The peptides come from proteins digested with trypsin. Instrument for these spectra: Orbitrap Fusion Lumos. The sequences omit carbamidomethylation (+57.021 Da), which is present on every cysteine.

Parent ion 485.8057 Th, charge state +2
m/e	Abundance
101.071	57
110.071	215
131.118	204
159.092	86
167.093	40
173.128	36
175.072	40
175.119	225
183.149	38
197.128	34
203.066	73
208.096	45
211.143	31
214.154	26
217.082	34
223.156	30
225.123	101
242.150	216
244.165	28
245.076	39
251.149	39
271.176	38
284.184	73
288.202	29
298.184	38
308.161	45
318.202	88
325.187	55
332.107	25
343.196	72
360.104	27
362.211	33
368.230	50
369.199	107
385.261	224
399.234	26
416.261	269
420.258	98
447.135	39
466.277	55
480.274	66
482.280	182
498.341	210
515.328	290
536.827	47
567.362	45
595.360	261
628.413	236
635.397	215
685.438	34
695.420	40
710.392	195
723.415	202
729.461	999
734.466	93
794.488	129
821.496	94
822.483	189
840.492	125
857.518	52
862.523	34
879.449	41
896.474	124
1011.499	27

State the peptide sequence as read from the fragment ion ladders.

The 2+ precursor ion, m/z 485.8057, has neutral mass 969.597 Da.

y-ion ladder, read starting at the C-terminus, from H2O plus a proton (19.018):
y1 175.119: +156.101 = R
y2 288.202: +113.083 = L/I
y? 416.261: +128.059 = a gap (could be Q, or A + G, in either order)
y? 515.328: +99.067 = V
y? 628.413: +113.085 = L/I
y? 729.461: +101.048 = T
y? 857.518: +128.057 = Q
Between the last y ion and the whole peptide (MH+): 113.09 = L/I

Reading from the N-terminal end, the b series starts at a proton (1.007):
b2 242.150: +241.143 = a gap (could be L/I + Q, in either order)
b3 343.196: +101.046 = T

So far the sequence reads LQTLV(128.059 Da)LR, with masses in place of the unread parts. L is written for L/I.

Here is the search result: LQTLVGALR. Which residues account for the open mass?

GA accounts for the 128.059 gap (calc. 128.059).
Its calculated mass is 969.597 Da, and the precursor gives 969.597.

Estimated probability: 0.99
Identified fragments: 101.071 is imm. Q, 175.119 is y1, 214.154 is a2, 225.123 is b2-17, 242.150 is b2, 271.176 is y2-17, 288.202 is y2, 325.187 is b3-18, 343.196 is b3, 399.234 is y4-17, 416.261 is y4, 420.258 is y8-18^2, 515.328 is y5, 628.413 is y6, 729.461 is y7, 840.492 is y8-17, 857.518 is y8